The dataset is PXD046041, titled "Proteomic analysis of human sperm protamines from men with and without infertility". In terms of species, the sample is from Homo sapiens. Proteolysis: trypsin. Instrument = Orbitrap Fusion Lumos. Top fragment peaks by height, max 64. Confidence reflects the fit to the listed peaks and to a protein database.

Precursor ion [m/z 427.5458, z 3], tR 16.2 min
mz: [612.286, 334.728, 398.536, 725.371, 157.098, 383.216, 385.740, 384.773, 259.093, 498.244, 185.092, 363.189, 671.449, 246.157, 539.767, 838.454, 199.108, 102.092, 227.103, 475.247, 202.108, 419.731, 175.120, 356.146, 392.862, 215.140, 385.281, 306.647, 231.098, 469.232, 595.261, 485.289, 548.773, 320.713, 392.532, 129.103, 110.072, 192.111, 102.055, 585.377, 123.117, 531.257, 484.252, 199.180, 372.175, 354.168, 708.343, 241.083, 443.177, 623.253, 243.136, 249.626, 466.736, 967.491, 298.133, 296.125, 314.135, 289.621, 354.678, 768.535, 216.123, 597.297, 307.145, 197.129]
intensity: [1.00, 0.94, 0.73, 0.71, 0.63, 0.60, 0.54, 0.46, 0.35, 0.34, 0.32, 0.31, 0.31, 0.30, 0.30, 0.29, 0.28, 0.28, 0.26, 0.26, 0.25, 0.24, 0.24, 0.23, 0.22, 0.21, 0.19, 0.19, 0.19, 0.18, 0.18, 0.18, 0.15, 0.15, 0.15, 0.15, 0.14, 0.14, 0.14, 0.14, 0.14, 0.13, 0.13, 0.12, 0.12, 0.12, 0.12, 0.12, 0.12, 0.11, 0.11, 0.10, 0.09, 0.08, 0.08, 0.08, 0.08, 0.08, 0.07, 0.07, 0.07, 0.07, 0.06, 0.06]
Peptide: SPEELLNDHAR (high)
Elemental formula: C53H85N17O20
Intensity explained: 68%
Cleavages seen: 10 of 10
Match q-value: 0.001
Neutral mass: 1279.616 Da
Specificity: one end was not made by the enzyme
Peaks accounted for: immonium E = 102.055 | immonium H = 110.072 | a2 = 157.098 | y1 = 175.120 | b2 = 185.092 | y3++ = 192.111 | int PE-CO = 199.108 | int EL-CO = 215.140 | int PE = 227.103 | int EE-CO = 231.098 | int EE-H2O = 241.083 | int EL = 243.136 | y2 = 246.157 | y4++ = 249.626 | int EE = 259.093 | b3-H2O = 296.125 | y5-NH3++ = 298.133 | y5++ = 306.647 | b3 = 314.135 | int EEL-H2O = 354.168 | y6-NH3++ = 354.678 | int PEE = 356.146 | y6++ = 363.189 | int EEL = 372.175 | y3 = 383.216 | y10+++ = 398.536 | y7++ = 419.731 | b4 = 443.177 | int PEEL = 469.232 | y8-H2O++ = 475.247 | y8++ = 484.252 | y4 = 498.244 | y9-H2O++ = 539.767 | y9++ = 548.773 | y5-NH3 = 595.261 | y10++ = 597.297 | y5 = 612.286 | y6-NH3 = 708.343 | y6 = 725.371 | y7 = 838.454 | y8 = 967.491